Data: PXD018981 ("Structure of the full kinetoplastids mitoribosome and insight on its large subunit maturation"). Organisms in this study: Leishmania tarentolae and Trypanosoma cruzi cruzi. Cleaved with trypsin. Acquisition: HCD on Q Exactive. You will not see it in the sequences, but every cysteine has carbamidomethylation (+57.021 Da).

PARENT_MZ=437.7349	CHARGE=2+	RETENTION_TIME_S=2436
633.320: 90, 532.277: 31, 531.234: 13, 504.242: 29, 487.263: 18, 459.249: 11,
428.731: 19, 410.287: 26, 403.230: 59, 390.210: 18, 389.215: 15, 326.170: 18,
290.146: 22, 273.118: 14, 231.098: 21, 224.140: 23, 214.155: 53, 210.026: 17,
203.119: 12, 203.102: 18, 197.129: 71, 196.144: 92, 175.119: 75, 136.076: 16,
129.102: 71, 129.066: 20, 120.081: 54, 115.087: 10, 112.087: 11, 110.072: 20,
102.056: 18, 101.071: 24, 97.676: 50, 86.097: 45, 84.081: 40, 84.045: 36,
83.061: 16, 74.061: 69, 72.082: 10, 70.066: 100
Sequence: QITEIDR
Assignment confidence: near certain, 99%
PTMs: none
Calculated mass: 873.4556 Da
Bond coverage: 5 of 6
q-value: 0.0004
Protein match: Uncharacterized protein (LtaPh_2719700, A0A640KKQ5)
Protein positions: 1072-1078
Organism: Leishmania tarentolae
Order not fixed by the main ion series: Q1-I2
Assignments: imm(T) at 74.061, imm(E-H2O) at 84.045, imm(L/I) at 86.097, a_1 at 101.071, imm(E) at 102.056, imm(R-NH3) at 112.087, y_1 at 175.119, a_2 at 214.155, b_2-H2O at 224.140, y_2-NH3 at 273.118, y_2 at 290.146, b_3-NH3 at 326.170, y_3 at 403.230, parent-H2O(2+) at 428.731, y_4 at 532.277, y_5 at 633.320